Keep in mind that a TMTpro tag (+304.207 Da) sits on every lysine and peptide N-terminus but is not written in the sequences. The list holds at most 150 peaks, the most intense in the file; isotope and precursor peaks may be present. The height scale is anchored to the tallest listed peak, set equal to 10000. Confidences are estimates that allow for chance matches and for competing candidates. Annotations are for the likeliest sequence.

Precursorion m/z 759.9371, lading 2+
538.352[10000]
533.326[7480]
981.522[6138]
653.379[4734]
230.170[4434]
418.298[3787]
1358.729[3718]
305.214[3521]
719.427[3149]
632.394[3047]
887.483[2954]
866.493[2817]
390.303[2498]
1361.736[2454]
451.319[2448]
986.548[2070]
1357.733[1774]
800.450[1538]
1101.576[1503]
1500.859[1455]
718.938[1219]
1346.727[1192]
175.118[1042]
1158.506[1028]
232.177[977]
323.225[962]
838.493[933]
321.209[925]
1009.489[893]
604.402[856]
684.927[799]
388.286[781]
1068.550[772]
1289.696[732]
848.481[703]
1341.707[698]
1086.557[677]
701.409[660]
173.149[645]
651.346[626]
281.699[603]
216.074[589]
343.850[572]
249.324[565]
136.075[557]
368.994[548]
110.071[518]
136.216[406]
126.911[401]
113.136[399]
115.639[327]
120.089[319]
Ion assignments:
m/z 451.319: y1+ +K
m/z 538.352: y2+ +S
m/z 653.379: y3+ +N[+0.9840]
m/z 800.450: y4+ +F
m/z 887.483: y5+ +S
m/z 986.548: y6+ +V
m/z 1101.576: y7+ +D
m/z 418.298: b1+ +I
m/z 533.326: b2+ +D
m/z 632.394: b3+ +V
m/z 719.427: b4+ +S
m/z 866.493: b5+ +F
m/z 981.522: b6+ +N[+0.9840]
m/z 1068.550: b7+ +S
m/z 701.409: b4-H2O+
m/z 848.481: b5-H2O+
m/z 390.303: a1+
m/z 604.402: a3+
m/z 305.214: whole tag
Assignment: IDVSFN[+0.9840]SK (prob. 0.99)
Elemental formula: C56[13C]14H113N11[15N]4O21; Theoretical neutral mass: 1517.8587 Da; Intensity explained: 64%; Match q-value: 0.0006; Precursor neutral mass: 1517.860 Da; Stretches of unproven order: none

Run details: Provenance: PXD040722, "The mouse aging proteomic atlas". The specimen is from Mus musculus. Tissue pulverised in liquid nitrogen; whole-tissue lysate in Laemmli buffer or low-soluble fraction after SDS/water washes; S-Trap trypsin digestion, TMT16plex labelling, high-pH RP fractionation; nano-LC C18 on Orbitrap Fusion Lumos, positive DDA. Sample details: strain: C57BL/6J; genotype: wild type; mixed in run: ages 6, 15, 24 and 30 months. Protein digestion was performed with trypsin. The measurements were made on Orbitrap Fusion Lumos.